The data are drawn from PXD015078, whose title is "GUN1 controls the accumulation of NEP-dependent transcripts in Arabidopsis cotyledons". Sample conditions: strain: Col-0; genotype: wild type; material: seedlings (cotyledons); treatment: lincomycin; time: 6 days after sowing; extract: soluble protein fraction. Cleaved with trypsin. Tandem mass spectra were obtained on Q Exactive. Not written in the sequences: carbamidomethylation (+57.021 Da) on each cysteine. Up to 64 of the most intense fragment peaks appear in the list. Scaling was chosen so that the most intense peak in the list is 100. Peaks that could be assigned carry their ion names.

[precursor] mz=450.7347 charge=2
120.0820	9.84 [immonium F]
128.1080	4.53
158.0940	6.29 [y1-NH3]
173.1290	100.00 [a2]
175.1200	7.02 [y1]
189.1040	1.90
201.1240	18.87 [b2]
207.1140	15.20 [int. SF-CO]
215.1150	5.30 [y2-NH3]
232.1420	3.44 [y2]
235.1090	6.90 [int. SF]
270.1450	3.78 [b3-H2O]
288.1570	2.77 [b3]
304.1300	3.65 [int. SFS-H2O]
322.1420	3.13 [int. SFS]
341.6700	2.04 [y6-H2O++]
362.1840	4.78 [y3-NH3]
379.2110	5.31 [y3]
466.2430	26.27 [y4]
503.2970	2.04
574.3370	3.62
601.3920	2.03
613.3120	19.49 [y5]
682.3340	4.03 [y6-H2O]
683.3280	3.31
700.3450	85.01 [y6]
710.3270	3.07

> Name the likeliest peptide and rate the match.
SLSFSFGR
Confidence in the match: 99%

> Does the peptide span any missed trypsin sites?
No.